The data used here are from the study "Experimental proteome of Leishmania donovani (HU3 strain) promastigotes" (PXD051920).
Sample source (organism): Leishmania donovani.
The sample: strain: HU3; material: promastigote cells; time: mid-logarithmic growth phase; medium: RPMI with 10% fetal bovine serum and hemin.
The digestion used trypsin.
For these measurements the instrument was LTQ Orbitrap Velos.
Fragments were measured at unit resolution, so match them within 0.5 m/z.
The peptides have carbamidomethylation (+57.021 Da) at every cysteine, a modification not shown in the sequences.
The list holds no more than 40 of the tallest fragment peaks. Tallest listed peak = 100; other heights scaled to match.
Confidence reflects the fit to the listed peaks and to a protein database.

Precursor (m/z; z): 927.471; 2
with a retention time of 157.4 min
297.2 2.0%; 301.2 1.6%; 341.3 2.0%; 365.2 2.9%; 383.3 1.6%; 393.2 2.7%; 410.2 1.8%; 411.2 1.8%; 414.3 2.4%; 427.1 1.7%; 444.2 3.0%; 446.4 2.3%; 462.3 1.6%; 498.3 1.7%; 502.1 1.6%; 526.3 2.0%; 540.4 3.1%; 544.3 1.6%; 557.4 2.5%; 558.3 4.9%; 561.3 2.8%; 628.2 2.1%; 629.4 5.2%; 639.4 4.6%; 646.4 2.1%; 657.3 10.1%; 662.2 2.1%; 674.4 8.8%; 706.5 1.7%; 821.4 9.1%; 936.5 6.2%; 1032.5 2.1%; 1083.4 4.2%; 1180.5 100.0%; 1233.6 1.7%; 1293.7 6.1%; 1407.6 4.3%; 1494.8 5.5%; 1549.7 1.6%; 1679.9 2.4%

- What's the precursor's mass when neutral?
  From (m/z − 1.00728) × 2 we get 1852.927 Da.

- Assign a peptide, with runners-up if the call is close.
  LFVSNLPFDCTNSALR
Match probability: 99%

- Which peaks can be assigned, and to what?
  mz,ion
341.3,y3-H2O
446.4,y4
544.3,b5-NH3
561.3,b5
646.4,a6
657.3,b6-NH3
674.4,b6
821.4,y7
936.5,y8
1083.4,y9
1180.5,y10
1293.7,y11
1407.6,y12
1494.8,y13
1679.9,b15

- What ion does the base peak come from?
  At m/z 1180.5: y10, corresponding to the last 10 residues (PFDCTNSALR), charge 1+.

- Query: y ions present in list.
  y4, y7, y8, y9, y10, y11, y12 and y13.

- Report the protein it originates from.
  RNA recognition motif family protein (CGC20_15575, A0A3Q8IF50), residues 197 to 212.